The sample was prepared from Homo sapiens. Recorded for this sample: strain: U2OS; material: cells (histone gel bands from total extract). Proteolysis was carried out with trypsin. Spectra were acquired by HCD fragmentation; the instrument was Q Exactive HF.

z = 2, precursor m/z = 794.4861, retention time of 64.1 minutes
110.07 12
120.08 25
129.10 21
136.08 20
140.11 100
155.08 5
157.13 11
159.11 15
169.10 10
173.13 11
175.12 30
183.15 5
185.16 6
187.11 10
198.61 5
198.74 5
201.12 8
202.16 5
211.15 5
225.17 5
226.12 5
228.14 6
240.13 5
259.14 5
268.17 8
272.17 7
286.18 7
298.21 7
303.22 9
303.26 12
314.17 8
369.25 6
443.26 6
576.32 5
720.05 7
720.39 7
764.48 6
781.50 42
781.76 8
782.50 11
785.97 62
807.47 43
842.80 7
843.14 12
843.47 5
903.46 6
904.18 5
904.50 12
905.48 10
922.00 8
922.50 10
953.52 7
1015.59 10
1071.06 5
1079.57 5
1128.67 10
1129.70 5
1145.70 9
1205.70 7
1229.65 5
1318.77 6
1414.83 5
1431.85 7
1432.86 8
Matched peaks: 785.97 = precursor-NH3++, 807.47 = y6, 781.50 = b7, 175.12 = y1, 136.08 = immonium Y, 904.50 = y7-H2O, 1128.67 = b10, 922.50 = y7, 905.48 = y7-NH3, 1015.59 = b9, 1432.86 = y12 isotope, 1205.70 = y10, 1431.85 = y12, 764.48 = b7-NH3, 443.26 = y3-NH3, 1318.77 = y11, 1414.83 = y12-NH3, 259.14 = y2-NH3
Candidate sequences:
1) RILGLLDAYLK[Propionyl]TR [fairly confident, 90%]
Mods: propionylation on K11
Elemental formula: C73H126N20O19
Theoretical neutral mass: 1586.9508 Da
Precursor error: +4.3 ppm
Explained intensity: 39%
Backbone bonds with an ion: 8 of 12
From protein: Elongation factor 1-gamma (EEF1G, P26641)
Observed mass: 1586.958 Da
Residues whose order the peaks leave open: G4-L6, A8-Y9, K11-T12